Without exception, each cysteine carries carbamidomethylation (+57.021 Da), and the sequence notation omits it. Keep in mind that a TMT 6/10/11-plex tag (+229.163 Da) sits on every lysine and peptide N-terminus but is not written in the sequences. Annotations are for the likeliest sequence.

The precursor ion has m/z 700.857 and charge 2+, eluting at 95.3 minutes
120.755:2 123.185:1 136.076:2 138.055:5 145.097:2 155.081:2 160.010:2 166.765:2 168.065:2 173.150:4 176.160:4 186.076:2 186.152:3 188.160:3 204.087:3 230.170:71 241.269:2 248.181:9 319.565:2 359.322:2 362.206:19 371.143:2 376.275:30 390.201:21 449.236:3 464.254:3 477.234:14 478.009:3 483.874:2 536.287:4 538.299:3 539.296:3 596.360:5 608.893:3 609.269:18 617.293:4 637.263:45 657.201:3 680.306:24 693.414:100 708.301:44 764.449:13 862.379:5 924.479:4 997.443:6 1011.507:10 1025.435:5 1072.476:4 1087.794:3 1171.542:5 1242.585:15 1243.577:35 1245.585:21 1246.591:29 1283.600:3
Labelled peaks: 136.076 immonium Y; 155.081 internal PG; 230.170 tag ion; 362.206 a1; 376.275 y1; 390.201 b1; 449.236 a2; 477.234 b2; 596.360 y3; 609.269 a3; 637.263 b3; 680.306 a4; 693.414 y4; 708.301 b4; 764.449 y5; 862.379 b6; 924.479 y6; 997.443 a7; 1011.507 y7; 1025.435 b7
First choice: CSCAPGYK, probability 99%
Mods: only the fixed ones
Calculated mass: 1399.6994 Da
Bond coverage: 7 of 7
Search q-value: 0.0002
Protein's organism: Homo sapiens
Residues the ladder does not order: none

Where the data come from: Sample from Homo sapiens. Recorded for this sample: material: lung tissue; clinical group: never-smoker lung adenocarcinoma without EGFR or ALK alteration; extract: tryptic peptides, high-pH reversed-phase fraction, global proteome; fraction: 21. Digestion was done with trypsin. The spectra come from Q Exactive, and fragmentation was by HCD.